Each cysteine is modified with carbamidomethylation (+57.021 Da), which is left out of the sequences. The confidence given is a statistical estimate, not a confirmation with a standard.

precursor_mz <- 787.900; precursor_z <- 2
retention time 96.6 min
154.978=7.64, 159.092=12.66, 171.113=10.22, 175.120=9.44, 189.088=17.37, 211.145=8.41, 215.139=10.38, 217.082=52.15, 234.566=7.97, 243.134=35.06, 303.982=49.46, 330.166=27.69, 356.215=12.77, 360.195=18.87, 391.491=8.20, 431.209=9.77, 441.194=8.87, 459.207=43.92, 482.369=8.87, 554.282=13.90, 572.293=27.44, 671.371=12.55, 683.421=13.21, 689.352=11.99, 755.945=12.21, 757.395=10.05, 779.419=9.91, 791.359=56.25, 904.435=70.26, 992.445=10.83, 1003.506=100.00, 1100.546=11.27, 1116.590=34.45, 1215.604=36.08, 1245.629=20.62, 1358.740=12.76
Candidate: SELEIVLCRDPML
Conf.: very high
Other candidates: none found
Modifications: only the fixed ones
Calculated mass: 1573.7844 Da
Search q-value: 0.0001
Protein match: Calretinin (calb2a, Q6PC44)
Residues: 259-271
Taxon: Danio rerio
Observed mass: 1573.785 Da
Marked peaks: {"y3": 360.20, "y6": 791.36, "y7": 904.44, "y8": 1003.51, "y9": 1116.59, "y10": 1245.63, "b2": 217.08, "b3": 330.17, "b4": 459.21, "b5": 572.29, "b10": 1215.60, "b4-18": 441.19, "b5-18": 554.28, "a2": 189.09, "EL-28 internal": 215.14, "EL internal": 243.13, "LEI internal": 356.22}

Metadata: This sample is of Danio rerio origin. Conditions of this sample: material: photoreceptor outer segments (retina); genotype: bbs1 knockout; time: adult, 5 months; extract: sucrose gradient enriched outer segments. The protease used was trypsin. Spectra were acquired by HCD fragmentation; the instrument was Q Exactive HF.